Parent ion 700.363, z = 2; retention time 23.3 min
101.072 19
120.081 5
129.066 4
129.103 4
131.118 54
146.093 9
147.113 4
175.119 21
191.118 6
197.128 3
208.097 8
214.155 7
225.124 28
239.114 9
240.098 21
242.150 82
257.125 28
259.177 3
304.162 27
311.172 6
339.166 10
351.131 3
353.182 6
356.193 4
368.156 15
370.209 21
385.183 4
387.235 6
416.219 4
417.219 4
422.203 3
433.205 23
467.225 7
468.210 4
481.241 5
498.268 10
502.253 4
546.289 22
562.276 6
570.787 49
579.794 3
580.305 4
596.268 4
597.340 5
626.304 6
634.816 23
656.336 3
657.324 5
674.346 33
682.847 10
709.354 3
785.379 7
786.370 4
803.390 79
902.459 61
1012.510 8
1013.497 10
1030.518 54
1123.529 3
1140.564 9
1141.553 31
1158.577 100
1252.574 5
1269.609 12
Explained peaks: 175.119 = y1 | 304.162 = y2 | 433.205 = y3 | 546.289 = y4 | 674.346 = y5 | 803.390 = y6 | 902.459 = y7 | 1030.518 = y8 | 1158.577 = y9 | 579.794 = y9^2 | 242.150 = b2 | 370.209 = b3 | 498.268 = b4 | 597.340 = b5 | 656.336 = y5-18 | 657.324 = y5-17 | 785.379 = y6-18 | 786.370 = y6-17 | 1012.510 = y8-18 | 1013.497 = y8-17 | 1140.564 = y9-18 | 1141.553 = y9-17 | 570.787 = y9-18^2 | 1269.609 = y10-17 | 634.816 = y10-18^2 | 225.124 = b2-17 | 353.182 = b3-17 | 481.241 = b4-17 | 580.305 = b5-17 | 709.354 = b6-17 | 214.155 = a2 | 257.125 = internal-QQ | 356.193 = internal-QQV | 385.183 = internal-QQQ | 101.072 = Imm-Q
Interpretation: LQQQVEQLEER [secure, 99%]
Modified residues: none | Elemental formula: C58H98N18O22 | Backbone bonds with an ion: 9 of 10 | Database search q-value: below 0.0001 | Protein: Co-chaperone protein HscB (hscB, Q7N227) | Order taken from the database: L1-Q2

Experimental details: This one is from Photorhabdus laumondii. Cleaved with trypsin. The peptides were measured on Q Exactive.